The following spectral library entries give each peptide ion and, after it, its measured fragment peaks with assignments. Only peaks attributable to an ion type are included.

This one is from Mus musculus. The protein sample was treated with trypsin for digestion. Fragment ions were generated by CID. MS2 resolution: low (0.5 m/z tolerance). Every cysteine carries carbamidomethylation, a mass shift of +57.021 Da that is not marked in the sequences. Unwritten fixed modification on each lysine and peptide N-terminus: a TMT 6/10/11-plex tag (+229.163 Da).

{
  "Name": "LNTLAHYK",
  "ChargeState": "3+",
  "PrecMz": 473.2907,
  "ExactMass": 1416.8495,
  "mz": [336.2, 338.8, 374.4, 376.3, 377.2, 440.4, 457.2, 467.4, 521.9, 538.2, 539.2, 558.3, 559.2, 671.3, 672.4, 676.2, 677.3, 742.3, 743.3, 747.3],
  "intensity": [4, 80, 22, 47, 7, 75, 4, 27, 22, 3, 100, 17, 4, 22, 5, 19, 6, 75, 20, 7],
  "assignment": ["b_4^2", "y_3^2", "y_4^2", "y_1", "y_1+i", "b_6^2", "b_2", "parent-18^3", "b_7^2", "y_7^2", "y_2", "b_3", "b_3+i", "b_4", "b_4+i", "y_3", "y_3+i", "b_5", "b_5+i", "y_4"]
}
Probability correct: 99%

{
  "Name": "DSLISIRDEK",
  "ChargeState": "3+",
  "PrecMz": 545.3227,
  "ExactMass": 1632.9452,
  "mz": [345.2, 376.3, 488.8, 505.2, 506.2, 507.8, 517.0, 539.6, 565.5, 620.1, 621.3, 629.6, 645.8, 727.2, 745.1],
  "intensity": [18, 66, 21, 47, 20, 48, 78, 100, 62, 47, 17, 26, 47, 11, 25],
  "assignment": ["b_1", "y_1", "y_6^2", "y_2", "y_2+i", "b_7^2", "a_3", "parent-18^3", "b_8^2", "y_3", "y_3+i", "b_9^2", "y_9^2", "b_5-18", "b_5"]
}
Probability correct: 99%

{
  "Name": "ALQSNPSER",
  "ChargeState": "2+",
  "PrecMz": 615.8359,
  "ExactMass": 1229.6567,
  "mz": [175.1, 273.2, 301.1, 374.0, 386.2, 414.2, 471.1, 488.1, 489.0, 542.3, 585.2, 586.3, 607.0, 629.2, 689.2, 725.3, 743.2, 744.1, 799.2, 800.2, 801.3, 817.2, 909.3, 930.2, 931.1, 1056.4],
  "intensity": [5, 11, 28, 3, 3, 26, 26, 27, 3, 33, 11, 3, 88, 15, 26, 10, 100, 16, 9, 57, 4, 36, 6, 47, 12, 68],
  "assignment": ["y_1", "a_1", "b_1", "y_3-17", "a_2", "b_2", "y_4-17", "y_4", "y_4+i", "b_3", "y_5-17", "y_5-17+i", "parent-18^2", "b_4", "y_6", "b_5-18", "b_5", "b_5+i", "y_7-18", "y_7-17", "y_7-17+i", "y_7", "b_7-18", "y_8", "y_8+i", "b_8"]
}
Probability correct: 99%

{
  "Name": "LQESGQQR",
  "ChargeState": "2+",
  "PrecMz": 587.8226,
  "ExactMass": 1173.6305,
  "mz": [175.1, 286.1, 303.2, 315.2, 343.2, 414.2, 471.2, 488.1, 558.0, 575.1, 576.1, 579.0, 600.2, 601.2, 669.2, 687.1, 688.1, 704.2, 744.1, 815.3, 832.3, 854.2, 872.2, 873.3, 972.4, 1000.3, 1001.3],
  "intensity": [7, 8, 5, 13, 28, 10, 26, 7, 8, 70, 6, 100, 67, 8, 5, 28, 4, 17, 18, 11, 54, 4, 39, 4, 6, 36, 7],
  "assignment": ["y_1", "y_2-17", "y_2", "a_1", "b_1", "y_3-17", "b_2", "y_4", "y_5-17", "y_5", "y_5+i", "parent-18^2", "b_3", "b_3+i", "b_4-18", "b_4", "b_4+i", "y_6", "b_5", "y_7-17", "y_7", "b_6-18", "b_6", "b_6+i", "a_7", "b_7", "b_7+i"]
}
Probability correct: 99%